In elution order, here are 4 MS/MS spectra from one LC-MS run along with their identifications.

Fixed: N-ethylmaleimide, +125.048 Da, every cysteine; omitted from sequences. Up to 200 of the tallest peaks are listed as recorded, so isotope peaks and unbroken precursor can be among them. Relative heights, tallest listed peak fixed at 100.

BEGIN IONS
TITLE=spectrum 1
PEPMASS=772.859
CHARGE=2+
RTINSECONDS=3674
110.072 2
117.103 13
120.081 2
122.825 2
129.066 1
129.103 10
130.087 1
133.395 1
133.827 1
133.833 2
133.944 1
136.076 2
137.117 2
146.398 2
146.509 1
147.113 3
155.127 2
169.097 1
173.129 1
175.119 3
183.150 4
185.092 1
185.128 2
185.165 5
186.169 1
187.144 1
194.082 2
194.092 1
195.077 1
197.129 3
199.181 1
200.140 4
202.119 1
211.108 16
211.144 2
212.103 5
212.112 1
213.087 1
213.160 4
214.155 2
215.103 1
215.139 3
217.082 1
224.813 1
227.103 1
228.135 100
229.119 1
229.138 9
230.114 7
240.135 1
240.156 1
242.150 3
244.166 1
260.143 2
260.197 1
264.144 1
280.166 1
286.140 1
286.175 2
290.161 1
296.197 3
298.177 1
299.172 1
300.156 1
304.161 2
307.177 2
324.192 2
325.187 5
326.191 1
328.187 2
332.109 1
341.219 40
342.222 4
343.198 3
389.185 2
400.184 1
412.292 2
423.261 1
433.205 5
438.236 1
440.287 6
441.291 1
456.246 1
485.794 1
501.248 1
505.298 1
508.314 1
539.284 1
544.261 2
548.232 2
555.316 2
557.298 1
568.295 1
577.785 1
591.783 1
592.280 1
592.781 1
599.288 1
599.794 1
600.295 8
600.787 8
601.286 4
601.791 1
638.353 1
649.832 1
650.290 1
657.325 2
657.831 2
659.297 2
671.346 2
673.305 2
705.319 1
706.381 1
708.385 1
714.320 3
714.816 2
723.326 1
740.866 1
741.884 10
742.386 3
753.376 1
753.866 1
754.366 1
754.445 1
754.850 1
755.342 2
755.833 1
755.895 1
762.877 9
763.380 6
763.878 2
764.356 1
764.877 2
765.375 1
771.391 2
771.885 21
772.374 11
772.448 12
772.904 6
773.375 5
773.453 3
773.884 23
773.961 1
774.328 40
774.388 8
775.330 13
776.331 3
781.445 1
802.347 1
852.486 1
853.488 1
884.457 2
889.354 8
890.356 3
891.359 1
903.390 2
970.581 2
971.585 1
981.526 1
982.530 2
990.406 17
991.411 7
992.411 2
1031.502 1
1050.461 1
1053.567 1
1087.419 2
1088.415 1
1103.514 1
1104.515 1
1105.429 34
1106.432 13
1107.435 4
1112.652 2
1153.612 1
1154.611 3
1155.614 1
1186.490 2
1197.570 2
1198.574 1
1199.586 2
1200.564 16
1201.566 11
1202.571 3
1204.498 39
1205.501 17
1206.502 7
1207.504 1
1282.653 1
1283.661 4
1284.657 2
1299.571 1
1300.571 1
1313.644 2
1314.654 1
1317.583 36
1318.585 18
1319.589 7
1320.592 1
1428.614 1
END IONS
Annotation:
| m/z | ion |
|---|---|
| 175.119 | y1 |
| 185.092 | internal DP-28 |
| 185.165 | internal IV-28 |
| 186.169 | internal IV-28 isotope |
| 200.140 | a2 |
| 211.108 | b2-17 |
| 212.112 | b2-17 isotope |
| 213.087 | internal DP |
| 213.160 | internal IV |
| 214.155 | internal QI-28 |
| 215.103 | internal VD |
| 217.082 | internal DT |
| 227.103 | internal PE |
| 228.135 | b2 |
| 229.138 | b2 isotope |
| 242.150 | internal QI |
| 304.161 | y2 |
| 324.192 | b3-17 |
| 328.187 | internal IVD |
| 332.109 | internal DTD |
| 341.219 | b3 |
| 342.222 | b3 isotope |
| 412.292 | a4 |
| 423.261 | b4-17 |
| 433.205 | y3 |
| 440.287 | b4 |
| 441.291 | b4 isotope |
| 456.246 | internal QIVD |
| 548.232 | y4 |
| 555.316 | b5 |
| 638.353 | b6-18 |
| 650.290 | y11-18^2+ |
| 659.297 | y11^2+ |
| 714.320 | y12-18^2+ |
| 714.816 | y12-18^2+ isotope |
| 723.326 | y12^2+ |
| 753.376 | b7-18 |
| 889.354 | y7 |
| 890.356 | y7 isotope |
| 891.359 | y7 2nd isotope |
| 990.406 | y8 |
| 991.411 | y8 isotope |
| 992.411 | y8 2nd isotope |
| 1087.419 | y9-18 |
| 1088.415 | y9-18 isotope |
| 1105.429 | y9 |
| 1106.432 | y9 isotope |
| 1107.435 | y9 2nd isotope |
| 1186.490 | y10-18 |
| 1204.498 | y10 |
| 1205.501 | y10 isotope |
| 1206.502 | y10 2nd isotope |
| 1207.504 | y10 3rd isotope |
| 1299.571 | y11-18 |
| 1300.571 | y11-18 isotope |
| 1317.583 | y11 |
| 1318.585 | y11 isotope |
| 1319.589 | y11 2nd isotope |
| 1320.592 | y11 3rd isotope |
| 1428.614 | y12-17 |
Peptide candidates:
1) VQIVDTDPEDEER, probability 99%
Modifications: none
Formula: C63H101N17O28
Intensity explained: 52%
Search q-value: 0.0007
Neutral mass: 1543.703 Da

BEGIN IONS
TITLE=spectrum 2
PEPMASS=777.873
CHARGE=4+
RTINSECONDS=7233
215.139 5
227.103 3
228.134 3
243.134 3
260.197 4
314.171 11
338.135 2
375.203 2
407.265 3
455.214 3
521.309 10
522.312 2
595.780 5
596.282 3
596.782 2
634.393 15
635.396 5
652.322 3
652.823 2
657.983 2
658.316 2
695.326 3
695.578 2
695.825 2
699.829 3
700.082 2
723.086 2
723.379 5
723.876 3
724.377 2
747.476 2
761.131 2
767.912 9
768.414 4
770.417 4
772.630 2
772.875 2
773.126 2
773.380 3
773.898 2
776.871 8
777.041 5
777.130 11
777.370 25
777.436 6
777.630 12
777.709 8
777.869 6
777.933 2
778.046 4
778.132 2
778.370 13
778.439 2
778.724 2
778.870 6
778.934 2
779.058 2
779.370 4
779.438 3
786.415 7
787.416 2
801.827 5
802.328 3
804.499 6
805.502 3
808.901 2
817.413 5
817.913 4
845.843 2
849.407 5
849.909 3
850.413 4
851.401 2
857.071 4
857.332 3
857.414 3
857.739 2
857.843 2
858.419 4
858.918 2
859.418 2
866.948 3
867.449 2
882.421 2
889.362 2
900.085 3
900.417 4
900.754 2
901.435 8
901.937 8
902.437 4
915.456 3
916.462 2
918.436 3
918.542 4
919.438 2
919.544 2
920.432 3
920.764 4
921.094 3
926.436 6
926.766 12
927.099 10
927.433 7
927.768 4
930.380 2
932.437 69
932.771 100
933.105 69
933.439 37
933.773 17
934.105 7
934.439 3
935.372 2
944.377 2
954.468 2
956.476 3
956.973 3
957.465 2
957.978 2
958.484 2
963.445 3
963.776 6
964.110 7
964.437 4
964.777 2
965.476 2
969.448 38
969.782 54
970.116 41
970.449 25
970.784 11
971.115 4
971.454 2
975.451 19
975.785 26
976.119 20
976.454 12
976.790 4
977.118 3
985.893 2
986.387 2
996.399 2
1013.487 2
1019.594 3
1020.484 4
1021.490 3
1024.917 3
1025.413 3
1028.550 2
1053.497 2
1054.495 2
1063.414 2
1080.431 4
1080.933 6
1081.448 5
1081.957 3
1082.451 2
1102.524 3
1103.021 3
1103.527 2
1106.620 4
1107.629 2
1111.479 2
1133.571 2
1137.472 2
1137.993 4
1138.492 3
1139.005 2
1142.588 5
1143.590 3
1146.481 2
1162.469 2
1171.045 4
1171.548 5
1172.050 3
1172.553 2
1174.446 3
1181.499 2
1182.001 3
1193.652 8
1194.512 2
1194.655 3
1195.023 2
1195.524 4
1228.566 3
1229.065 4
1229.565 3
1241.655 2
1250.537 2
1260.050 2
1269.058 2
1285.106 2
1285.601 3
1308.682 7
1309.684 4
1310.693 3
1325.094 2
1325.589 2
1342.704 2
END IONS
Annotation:
| m/z | ion |
|---|---|
| 215.139 | internal IE-28 |
| 227.103 | internal EP |
| 228.134 | internal IN |
| 243.134 | internal IE |
| 260.197 | y2 |
| 314.171 | b3 |
| 375.203 | internal INF |
| 407.265 | y3 |
| 455.214 | internal PELD |
| 521.309 | y4 |
| 522.312 | y4 isotope |
| 634.393 | y5 |
| 635.396 | y5 isotope |
| 723.379 | y13^2+ |
| 723.876 | y13^2+ isotope |
| 724.377 | y13^2+ 2nd isotope |
| 747.476 | y6 |
| 773.898 | y14^2+ |
| 777.869 | precursor^4+ |
| 804.499 | y7 |
| 805.502 | y7 isotope |
| 808.901 | y15-17^2+ |
| 817.413 | y15^2+ |
| 817.913 | y15^2+ isotope |
| 857.071 | y22^3+ |
| 866.948 | y16^2+ |
| 867.449 | y16^2+ isotope |
| 900.085 | y23^3+ |
| 900.417 | y23^3+ isotope |
| 900.754 | y23^3+ 2nd isotope |
| 918.542 | y8 |
| 919.544 | y8 isotope |
| 932.437 | y24^3+ |
| 932.771 | y24^3+ isotope |
| 933.105 | y24^3+ 2nd isotope |
| 933.439 | y24^3+ 3rd isotope |
| 975.451 | y25^3+ |
| 975.785 | y25^3+ isotope |
| 976.119 | y25^3+ 2nd isotope |
| 976.454 | y25^3+ 3rd isotope |
| 1019.594 | y9 |
| 1102.524 | y19^2+ |
| 1103.021 | y19^2+ isotope |
| 1103.527 | y19^2+ 2nd isotope |
| 1106.620 | y10 |
| 1107.629 | y10 isotope |
| 1171.045 | y20^2+ |
| 1171.548 | y20^2+ isotope |
| 1172.050 | y20^2+ 2nd isotope |
| 1172.553 | y20^2+ 3rd isotope |
| 1181.499 | b21^2+ |
| 1182.001 | b21^2+ isotope |
| 1193.652 | y11 |
| 1194.655 | y11 isotope |
| 1228.566 | y21^2+ |
| 1229.065 | y21^2+ isotope |
| 1229.565 | y21^2+ 2nd isotope |
| 1285.106 | y22^2+ |
| 1285.601 | y22^2+ isotope |
| 1308.682 | y12 |
| 1309.684 | y12 isotope |
| 1310.693 | y12 2nd isotope |
Peptide candidates:
1) AIEPELDHCNEVSTHDSSTNGLINFIK, probability 99%
Modifications: only the fixed ones
Formula: C133H206N36O48S
Intensity explained: 46%
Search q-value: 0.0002
Neutral mass: 3107.463 Da

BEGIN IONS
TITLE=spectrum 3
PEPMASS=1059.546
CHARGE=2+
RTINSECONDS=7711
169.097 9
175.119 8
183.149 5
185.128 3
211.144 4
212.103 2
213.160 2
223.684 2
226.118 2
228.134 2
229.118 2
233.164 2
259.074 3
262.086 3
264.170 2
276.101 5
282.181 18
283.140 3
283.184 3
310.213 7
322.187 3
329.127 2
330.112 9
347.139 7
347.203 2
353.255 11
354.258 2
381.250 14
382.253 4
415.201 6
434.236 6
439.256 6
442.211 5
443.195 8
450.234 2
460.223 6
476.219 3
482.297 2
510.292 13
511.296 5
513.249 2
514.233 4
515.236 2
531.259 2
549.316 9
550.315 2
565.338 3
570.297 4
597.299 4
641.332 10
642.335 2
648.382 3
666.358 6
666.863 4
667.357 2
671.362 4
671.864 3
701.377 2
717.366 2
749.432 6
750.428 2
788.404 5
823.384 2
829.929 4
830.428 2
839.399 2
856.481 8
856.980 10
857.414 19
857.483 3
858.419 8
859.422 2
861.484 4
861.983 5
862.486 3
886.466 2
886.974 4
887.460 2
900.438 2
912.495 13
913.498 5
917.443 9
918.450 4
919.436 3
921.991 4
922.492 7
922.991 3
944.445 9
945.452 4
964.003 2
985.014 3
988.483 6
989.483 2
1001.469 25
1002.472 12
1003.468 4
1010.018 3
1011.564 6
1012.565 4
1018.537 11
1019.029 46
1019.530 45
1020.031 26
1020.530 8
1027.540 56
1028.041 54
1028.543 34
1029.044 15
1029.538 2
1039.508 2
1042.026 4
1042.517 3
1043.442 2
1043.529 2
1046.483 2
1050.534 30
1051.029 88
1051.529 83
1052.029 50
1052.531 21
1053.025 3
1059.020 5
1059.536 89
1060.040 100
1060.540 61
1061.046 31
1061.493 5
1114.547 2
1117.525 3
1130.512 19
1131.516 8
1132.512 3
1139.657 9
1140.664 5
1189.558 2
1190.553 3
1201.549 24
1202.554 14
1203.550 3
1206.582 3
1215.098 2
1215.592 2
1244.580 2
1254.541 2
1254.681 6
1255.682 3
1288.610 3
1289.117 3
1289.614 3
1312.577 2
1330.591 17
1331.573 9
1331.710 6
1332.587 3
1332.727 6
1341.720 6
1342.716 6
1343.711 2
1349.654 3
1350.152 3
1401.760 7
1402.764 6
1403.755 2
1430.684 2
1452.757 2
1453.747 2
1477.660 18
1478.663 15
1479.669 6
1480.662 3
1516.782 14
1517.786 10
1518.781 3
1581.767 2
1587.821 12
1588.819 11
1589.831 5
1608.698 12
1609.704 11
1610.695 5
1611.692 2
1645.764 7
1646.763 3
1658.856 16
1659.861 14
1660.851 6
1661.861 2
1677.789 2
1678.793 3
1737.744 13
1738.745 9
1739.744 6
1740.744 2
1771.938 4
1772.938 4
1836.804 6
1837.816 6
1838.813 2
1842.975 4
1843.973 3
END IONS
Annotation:
| m/z | ion |
|---|---|
| 175.119 | y1 |
| 212.103 | b2-64 |
| 228.134 | internal VGA |
| 259.074 | b2-17 |
| 276.101 | b2 |
| 283.140 | b3-64 |
| 322.187 | y2 |
| 329.127 | b3-18 |
| 330.112 | b3-17 |
| 347.139 | b3 |
| 442.211 | b4-18 |
| 443.195 | b4-17 |
| 460.223 | b4 |
| 513.249 | b5-18 |
| 514.233 | b5-17 |
| 515.236 | b5-17 isotope |
| 531.259 | b5 |
| 549.316 | y5 |
| 550.315 | y5 isotope |
| 648.382 | y6 |
| 701.377 | y12^2+ |
| 749.432 | y7 |
| 750.428 | y7 isotope |
| 829.929 | y15^2+ |
| 830.428 | y15^2+ isotope |
| 886.466 | y16^2+ |
| 886.974 | y16^2+ isotope |
| 912.495 | y8 |
| 913.498 | y8 isotope |
| 921.991 | y17^2+ |
| 922.492 | y17^2+ isotope |
| 922.991 | y17^2+ 2nd isotope |
| 1011.564 | y9 |
| 1012.565 | y9 isotope |
| 1027.540 | precursor-64^2+ |
| 1028.041 | precursor-64^2+ isotope |
| 1028.543 | precursor-64^2+ 2nd isotope |
| 1029.044 | precursor-64^2+ 3rd isotope |
| 1050.534 | precursor-18^2+ |
| 1051.029 | precursor-17^2+ |
| 1051.529 | precursor-17^2+ isotope |
| 1052.029 | precursor-17^2+ 2nd isotope |
| 1052.531 | precursor-17^2+ 3rd isotope |
| 1059.536 | precursor^2+ |
| 1060.040 | precursor^2+ isotope |
| 1060.540 | precursor^2+ 2nd isotope |
| 1061.046 | precursor^2+ 3rd isotope |
| 1139.657 | y10 |
| 1140.664 | y10 isotope |
| 1189.558 | b11-17 |
| 1190.553 | b11-17 isotope |
| 1206.582 | b11 |
| 1254.681 | y11 |
| 1255.682 | y11 isotope |
| 1401.760 | y12 |
| 1402.764 | y12 isotope |
| 1516.782 | y13 |
| 1517.786 | y13 isotope |
| 1518.781 | y13 2nd isotope |
| 1587.821 | y14 |
| 1588.819 | y14 isotope |
| 1589.831 | y14 2nd isotope |
| 1658.856 | y15 |
| 1659.861 | y15 isotope |
| 1660.851 | y15 2nd isotope |
| 1661.861 | y15 3rd isotope |
| 1771.938 | y16 |
| 1772.938 | y16 isotope |
| 1842.975 | y17 |
| 1843.973 | y17 isotope |
Peptide candidates:
1) QM[Oxidation]AIAADFDKVYTVGAVFR, probability 99%
Modifications: oxidation on M2
Formula: C96H148N24O28S
Intensity explained: 55%
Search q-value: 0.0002
Neutral mass: 2117.077 Da

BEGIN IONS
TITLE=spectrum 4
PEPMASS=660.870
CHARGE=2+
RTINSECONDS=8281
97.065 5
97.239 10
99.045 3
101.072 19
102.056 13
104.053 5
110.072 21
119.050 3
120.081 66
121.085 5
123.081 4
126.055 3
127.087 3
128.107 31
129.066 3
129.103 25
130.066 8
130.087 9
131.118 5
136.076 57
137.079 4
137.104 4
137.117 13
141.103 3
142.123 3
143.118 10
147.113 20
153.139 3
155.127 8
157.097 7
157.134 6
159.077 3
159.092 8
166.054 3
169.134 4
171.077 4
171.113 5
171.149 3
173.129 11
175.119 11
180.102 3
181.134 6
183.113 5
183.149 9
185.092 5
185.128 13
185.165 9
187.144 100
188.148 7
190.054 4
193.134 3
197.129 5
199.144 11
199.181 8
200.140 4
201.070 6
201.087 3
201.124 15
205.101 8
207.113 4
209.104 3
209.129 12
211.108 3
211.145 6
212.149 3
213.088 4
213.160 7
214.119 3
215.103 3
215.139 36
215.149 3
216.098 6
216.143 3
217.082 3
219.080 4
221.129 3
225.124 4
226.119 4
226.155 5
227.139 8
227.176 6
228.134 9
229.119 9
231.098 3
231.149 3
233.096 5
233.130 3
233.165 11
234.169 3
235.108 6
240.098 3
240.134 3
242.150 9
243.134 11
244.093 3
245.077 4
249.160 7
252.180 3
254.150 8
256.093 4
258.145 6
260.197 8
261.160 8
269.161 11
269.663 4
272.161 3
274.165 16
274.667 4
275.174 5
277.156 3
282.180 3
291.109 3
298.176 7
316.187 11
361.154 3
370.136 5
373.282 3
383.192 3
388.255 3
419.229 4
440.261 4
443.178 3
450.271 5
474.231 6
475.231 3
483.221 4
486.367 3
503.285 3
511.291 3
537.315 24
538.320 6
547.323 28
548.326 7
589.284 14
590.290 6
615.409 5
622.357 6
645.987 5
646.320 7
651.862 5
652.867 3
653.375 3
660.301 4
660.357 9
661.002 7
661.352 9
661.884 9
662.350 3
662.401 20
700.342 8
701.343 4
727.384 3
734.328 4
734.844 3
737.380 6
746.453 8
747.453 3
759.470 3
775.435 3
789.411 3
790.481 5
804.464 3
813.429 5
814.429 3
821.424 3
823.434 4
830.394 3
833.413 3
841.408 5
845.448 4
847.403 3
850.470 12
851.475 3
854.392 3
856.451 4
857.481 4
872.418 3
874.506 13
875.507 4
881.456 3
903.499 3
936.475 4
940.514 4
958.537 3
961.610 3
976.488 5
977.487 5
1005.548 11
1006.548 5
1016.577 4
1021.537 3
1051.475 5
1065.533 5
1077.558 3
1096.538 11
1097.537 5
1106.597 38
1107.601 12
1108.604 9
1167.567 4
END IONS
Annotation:
| m/z | ion |
|---|---|
| 101.072 | Imm-Q |
| 102.056 | Imm-E |
| 104.053 | Imm-M |
| 129.103 | y1-18 |
| 130.087 | y1-17 |
| 147.113 | y1 |
| 187.144 | a2 |
| 188.148 | a2 isotope |
| 197.129 | b2-18 |
| 215.139 | b2 |
| 216.143 | b2 isotope |
| 260.197 | y2 |
| 298.176 | b3-18 |
| 316.187 | b3 |
| 361.154 | internal TMQ |
| 373.282 | y3 |
| 486.367 | y4 |
| 615.409 | y5 |
| 651.862 | precursor-18^2+ |
| 746.453 | y6 |
| 747.453 | y6 isotope |
| 857.481 | y7-17 |
| 874.506 | y7 |
| 875.507 | y7 isotope |
| 1005.548 | y8 |
| 1006.548 | y8 isotope |
| 1106.597 | y9 |
| 1107.601 | y9 isotope |
| 1108.604 | y9 2nd isotope |
Peptide candidates:
1) TITMQMELLLK, probability 99%
Modifications: none
Formula: C58H105N13O17S2
Intensity explained: 26%
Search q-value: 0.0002
Neutral mass: 1319.725 Da

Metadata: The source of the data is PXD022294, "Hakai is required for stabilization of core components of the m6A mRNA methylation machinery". Taxonomy: Drosophila melanogaster. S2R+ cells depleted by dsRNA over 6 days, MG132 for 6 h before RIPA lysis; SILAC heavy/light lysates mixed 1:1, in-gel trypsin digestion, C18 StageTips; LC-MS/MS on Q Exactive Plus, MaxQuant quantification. Conditions of this sample: strain: S2R+; material: cells; silac mix: Hakai knockdown (heavy) vs lacZ control knockdown (light), forward. The protease here was trypsin. Spectra from Q Exactive Plus, fragmentation method HCD.